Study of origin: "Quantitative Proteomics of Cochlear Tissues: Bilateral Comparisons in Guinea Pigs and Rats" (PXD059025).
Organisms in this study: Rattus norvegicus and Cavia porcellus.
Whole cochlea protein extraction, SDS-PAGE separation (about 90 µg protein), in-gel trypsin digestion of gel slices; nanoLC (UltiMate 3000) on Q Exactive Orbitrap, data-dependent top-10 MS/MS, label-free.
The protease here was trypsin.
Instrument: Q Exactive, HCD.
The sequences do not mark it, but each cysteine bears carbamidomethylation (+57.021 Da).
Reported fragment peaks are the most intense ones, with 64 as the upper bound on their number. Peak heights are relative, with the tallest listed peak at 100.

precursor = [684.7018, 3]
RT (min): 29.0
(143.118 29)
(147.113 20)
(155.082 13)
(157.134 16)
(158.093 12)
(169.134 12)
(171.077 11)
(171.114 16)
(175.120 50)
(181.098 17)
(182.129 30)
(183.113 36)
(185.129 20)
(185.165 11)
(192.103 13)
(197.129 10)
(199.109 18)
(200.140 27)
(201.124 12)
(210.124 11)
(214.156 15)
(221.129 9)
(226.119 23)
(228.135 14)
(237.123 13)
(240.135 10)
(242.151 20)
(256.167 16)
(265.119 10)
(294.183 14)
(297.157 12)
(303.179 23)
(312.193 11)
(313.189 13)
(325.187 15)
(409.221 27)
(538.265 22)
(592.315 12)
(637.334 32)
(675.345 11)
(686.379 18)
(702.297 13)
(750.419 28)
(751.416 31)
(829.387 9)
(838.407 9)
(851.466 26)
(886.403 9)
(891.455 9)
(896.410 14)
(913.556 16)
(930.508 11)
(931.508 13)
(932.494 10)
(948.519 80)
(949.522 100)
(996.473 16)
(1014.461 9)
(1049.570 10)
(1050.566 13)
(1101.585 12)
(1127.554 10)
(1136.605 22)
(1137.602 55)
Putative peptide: YTQKAPQVSTPTLVEYAR
ID confidence: confident
Modifications: none; Error: +7.2 ppm; Matched intensity: 35%; Backbone bonds with an ion: 11 of 17; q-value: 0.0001; Measured neutral mass: 2051.084 Da; Order taken from the database: Y1-T2, Q3-A5, P6-V8, Y16-A17
Peak labels: y8 948.519 | y1 175.120 | y5 637.334 | y6 750.419 | y3 409.221 | y7 851.466 | y10 1136.605 | y4 538.265 | internal-PQV 325.187 | internal-PTL-18 294.183 | a2 237.123 | y8-18 13C 931.508 | y9 13C 1050.566 | internal-APQ 297.157 | b5 592.315 | y1-17 158.093 | y8-18 930.508 | internal-PTL 312.193 | b2 265.119 | y9 1049.570